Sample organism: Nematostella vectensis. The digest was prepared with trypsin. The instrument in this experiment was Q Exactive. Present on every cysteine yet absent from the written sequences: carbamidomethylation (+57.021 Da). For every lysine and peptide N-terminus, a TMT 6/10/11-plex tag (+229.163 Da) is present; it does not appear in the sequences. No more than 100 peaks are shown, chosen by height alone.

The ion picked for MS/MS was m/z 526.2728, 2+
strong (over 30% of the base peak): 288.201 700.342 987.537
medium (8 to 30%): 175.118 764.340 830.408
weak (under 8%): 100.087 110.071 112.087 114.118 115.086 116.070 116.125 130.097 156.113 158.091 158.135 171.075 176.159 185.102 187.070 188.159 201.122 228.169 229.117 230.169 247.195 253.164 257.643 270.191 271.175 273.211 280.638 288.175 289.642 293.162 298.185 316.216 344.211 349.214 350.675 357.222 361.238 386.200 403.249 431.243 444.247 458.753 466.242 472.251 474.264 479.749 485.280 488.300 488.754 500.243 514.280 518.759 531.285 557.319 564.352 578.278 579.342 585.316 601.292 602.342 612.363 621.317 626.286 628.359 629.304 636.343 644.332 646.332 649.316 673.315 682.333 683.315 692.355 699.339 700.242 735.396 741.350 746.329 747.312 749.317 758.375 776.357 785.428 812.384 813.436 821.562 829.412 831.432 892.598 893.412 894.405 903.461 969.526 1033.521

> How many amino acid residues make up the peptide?
The peptide has 7 residues.

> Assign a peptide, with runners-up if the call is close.
  NSM[Oxidation]ADIR	secure, 99%

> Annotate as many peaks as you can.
[(112.087, "immonium R-17"), (158.091, "y1-17"), (175.118, "y1"), (187.070, "internal-AD"), (201.122, "internal-DI-28"), (229.117, "internal-DI"), (230.169, "intact tag"), (270.191, "y2-18"), (271.175, "y2-17"), (288.201, "y2"), (316.216, "a1"), (344.211, "b1"), (386.200, "y3-17"), (403.249, "a2"), (431.243, "b2"), (474.264, "y4"), (514.280, "b3-64"), (578.278, "b3"), (585.316, "b4-64"), (621.317, "a4"), (644.332, "y6-64"), (649.316, "b4"), (700.342, "b5-64"), (746.329, "b5-18"), (747.312, "b5-17"), (764.340, "b5")]

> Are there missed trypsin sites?
No, none.

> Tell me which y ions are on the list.
y1, y2 and y4.